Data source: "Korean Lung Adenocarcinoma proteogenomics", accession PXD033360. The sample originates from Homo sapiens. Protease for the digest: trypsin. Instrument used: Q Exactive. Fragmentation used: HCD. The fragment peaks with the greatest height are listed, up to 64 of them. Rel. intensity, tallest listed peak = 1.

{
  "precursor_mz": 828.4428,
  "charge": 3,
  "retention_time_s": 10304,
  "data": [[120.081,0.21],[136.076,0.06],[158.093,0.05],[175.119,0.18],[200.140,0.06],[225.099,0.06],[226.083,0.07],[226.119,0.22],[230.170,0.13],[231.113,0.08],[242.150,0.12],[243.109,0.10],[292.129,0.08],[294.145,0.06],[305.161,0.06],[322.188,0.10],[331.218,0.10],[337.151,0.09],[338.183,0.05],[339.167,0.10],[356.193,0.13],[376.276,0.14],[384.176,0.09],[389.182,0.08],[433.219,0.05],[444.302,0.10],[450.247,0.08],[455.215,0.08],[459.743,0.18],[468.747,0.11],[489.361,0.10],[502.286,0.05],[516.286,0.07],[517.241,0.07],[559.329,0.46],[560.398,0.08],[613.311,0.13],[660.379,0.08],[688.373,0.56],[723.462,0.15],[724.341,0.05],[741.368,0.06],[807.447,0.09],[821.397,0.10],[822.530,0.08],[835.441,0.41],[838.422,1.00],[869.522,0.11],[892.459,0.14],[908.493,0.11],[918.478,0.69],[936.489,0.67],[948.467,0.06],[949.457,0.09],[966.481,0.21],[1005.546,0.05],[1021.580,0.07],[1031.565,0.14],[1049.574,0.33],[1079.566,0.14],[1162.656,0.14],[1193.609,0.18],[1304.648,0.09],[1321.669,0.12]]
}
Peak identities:
y1	175.119
y2	322.188
y3	450.247
y4	613.311
y5	741.368
y6	838.422
y7	966.481
y8	1079.566
y9	1193.609
y10	1321.669
b1	331.218
b2	444.302
b3	559.329
b4	688.373
b5	835.441
b6	936.489
b7	1049.574
b8	1162.656
y1-NH3	158.093
y2-NH3	305.161
y3-NH3	433.219
y5-NH3	724.341
y6-NH3	821.397
y7-NH3	949.457
y10-NH3	1304.648
b6-H2O	918.478
b7-H2O	1031.565
a4	660.379
a5	807.447
a6	908.493
a7	1021.580
int QP	226.119
int IQ	242.150
int QN	243.109
int QY	292.129
int IQN	356.193
int PQY	389.182
int QPQY	517.241
imm. F	120.081
imm. Y	136.076
tag ion	230.170
Leading candidate: (tmt)-TLDEFTIIQNLQPQYQFR
Probability correct: 0.99
PTMs: a TMT 6/10/11-plex tag on the N-terminus; Precursor mass error: +0.3 ppm; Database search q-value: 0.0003; Observed mass: 2482.307 Da; Order taken from the database: none